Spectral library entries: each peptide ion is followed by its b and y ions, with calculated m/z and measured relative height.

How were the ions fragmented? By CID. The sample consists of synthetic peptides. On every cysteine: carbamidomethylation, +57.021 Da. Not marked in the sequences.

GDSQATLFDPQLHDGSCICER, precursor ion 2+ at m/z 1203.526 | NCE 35
388.146	1 "b4"
459.183	2 "b5"
464.192	1 "y3"
560.231	1 "b6"
577.276	1 "y4"
623.769	1 "y10++"
673.315	5 "b7"
736.324	6 "y12++"
737.307	2 "y5"
763.350	2 "b14++"
791.860	1 "b15++"
793.838	2 "y13++"
820.384	4 "b8"
824.339	1 "y6"
867.372	1 "y14++"
881.360	24 "y7"
923.914	4 "y15++"
935.411	11 "b9"
974.438	5 "y16++"
996.387	9 "y8"
1009.957	4 "y17++"
1032.463	1 "b10"
1073.986	1 "y18++"
1116.470	1 "b20++"
1117.502	41 "y19++"
1133.446	15 "y9"
1160.522	2 "b11"
1246.530	6 "y10"
1273.606	3 "b12"
1374.589	1 "y11"
1410.665	5 "b13"
1471.642	100 "y12"
1525.692	9 "b14"
1582.713	1 "b15"
1586.669	11 "y13"
1669.745	1 "b16"
1733.737	9 "y14"
1829.776	1 "b17"
1846.821	1 "y15"
1942.860	2 "b18"
1947.869	1 "y16"

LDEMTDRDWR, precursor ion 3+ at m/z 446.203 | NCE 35
175.119	3 "y1"
181.103	1 "y2++"
229.118	20 "b2"
238.616	1 "y3++"
316.667	4 "y4++"
358.161	5 "b3"
361.198	30 "y2"
374.180	4 "y5++"
424.704	23 "y6++"
476.225	1 "y3"
488.706	10 "b8++"
489.201	7 "b4"
490.224	17 "y7++"
554.746	82 "y8++"
581.745	1 "b9++"
590.249	1 "b5"
612.259	100 "y9++"
632.326	2 "y4"
705.276	1 "b6"
747.353	1 "y5"
979.441	1 "y7"

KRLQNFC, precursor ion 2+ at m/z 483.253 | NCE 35
179.048	67 "y1"
263.677	1 "b4++"
285.203	10 "b2"
320.698	9 "b5++"
326.117	39 "y2"
394.232	35 "b6++"
398.287	7 "b3"
419.205	1 "y6++"
440.160	9 "y3"
526.346	35 "b4"
568.218	3 "y4"
640.389	46 "b5"
681.302	9 "y5"
787.457	100 "b6"
837.404	14 "y6"

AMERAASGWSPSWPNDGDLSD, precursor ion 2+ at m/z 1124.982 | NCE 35
332.127	1 "b3"
334.161	1 "y3"
449.188	1 "y4"
488.229	2 "b4"
506.209	1 "y5"
524.237	1 "b10++"
559.266	1 "b5"
572.764	1 "b11++"
616.280	1 "b12++"
621.236	1 "y6"
630.303	5 "b6"
709.320	1 "b13++"
717.335	5 "b7"
735.279	1 "y7"
774.356	2 "b8"
832.332	87 "y8"
872.381	1 "b16++"
900.892	1 "b17++"
958.405	4 "b18++"
960.436	43 "b9"
1014.947	9 "b19++"
1018.411	14 "y9"
1023.943	2 "y19++"
1047.468	51 "b10"
1058.463	12 "b20++"
1089.463	1 "y20++"
1105.443	1 "y10"
1144.520	1 "b11"
1202.496	46 "y11"
1231.552	12 "b12"
1289.528	37 "y12"
1417.632	100 "b13"
1475.607	2 "y13"
1514.685	2 "b14"
1532.629	5 "y14"
1619.661	5 "y15"
1628.727	2 "b15"
1690.698	1 "y16"
1743.754	3 "b16"
1761.735	1 "y17"
1800.776	1 "b17"
1915.803	1 "b18"
1917.836	1 "y18"

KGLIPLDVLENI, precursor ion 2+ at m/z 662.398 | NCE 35
246.145	16 "y2"
299.208	6 "b3"
369.231	1 "b7++"
375.187	11 "y3"
412.292	100 "b4"
475.308	7 "b9++"
488.271	21 "y4"
509.345	5 "b5"
539.829	19 "b10++"
587.340	18 "y5"
596.850	73 "b11++"
622.429	12 "b6"
737.456	13 "b7"
815.451	8 "y7"
836.524	50 "b8"
912.504	100 "y8"
949.608	43 "b9"
1025.588	4 "y9"
1078.651	66 "b10"
1138.672	1 "y10"
1192.694	7 "b11"
1195.693	3 "y11"

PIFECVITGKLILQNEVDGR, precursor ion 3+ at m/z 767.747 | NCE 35
211.144	1 "b2"
232.140	6 "y2"
288.143	1 "y5++"
345.164	1 "y6++"
347.167	5 "y3"
358.213	3 "b3"
409.194	1 "y7++"
446.236	7 "y4"
465.736	2 "y8++"
487.255	8 "b4"
522.278	3 "y9++"
573.305	3 "b10++"
575.278	7 "y5"
629.847	19 "b11++"
642.867	3 "y11++"
647.286	5 "b5"
671.378	13 "y12++"
686.389	13 "b12++"
689.321	17 "y6"
721.902	17 "y13++"
742.931	4 "b13++"
746.354	19 "b6"
778.444	11 "y14++"
817.380	16 "y7"
827.978	3 "y15++"
859.438	13 "b7"
863.982	7 "b15++"
907.993	27 "y16++"
928.503	11 "b16++"
930.464	24 "y8"
960.486	8 "b8"
972.515	18 "y17++"
978.037	3 "b17++"
1017.507	3 "b9"
1035.551	12 "b18++"
1043.548	7 "y9"
1046.049	100 "y18++"
1102.591	8 "y19++"
1145.602	5 "b10"
1156.632	6 "y10"
1258.686	4 "b11"
1284.727	1 "y11"
1341.749	1 "y12"
1371.771	4 "b12"
1484.854	2 "b13"

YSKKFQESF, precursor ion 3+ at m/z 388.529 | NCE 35
166.086	14 "y1"
190.102	1 "b3++"
251.103	3 "b2"
253.118	2 "y2"
254.150	1 "b4++"
327.684	9 "b5++"
382.161	1 "y3"
391.713	1 "b6++"
393.195	1 "y6++"
456.235	5 "b7++"
457.243	2 "y7++"
499.751	100 "b8++"
507.293	2 "b4"
510.219	1 "y4"
654.361	1 "b5"
657.288	1 "y5"
782.420	1 "b6"
785.383	1 "y6"
911.462	1 "b7"
913.478	1 "y7"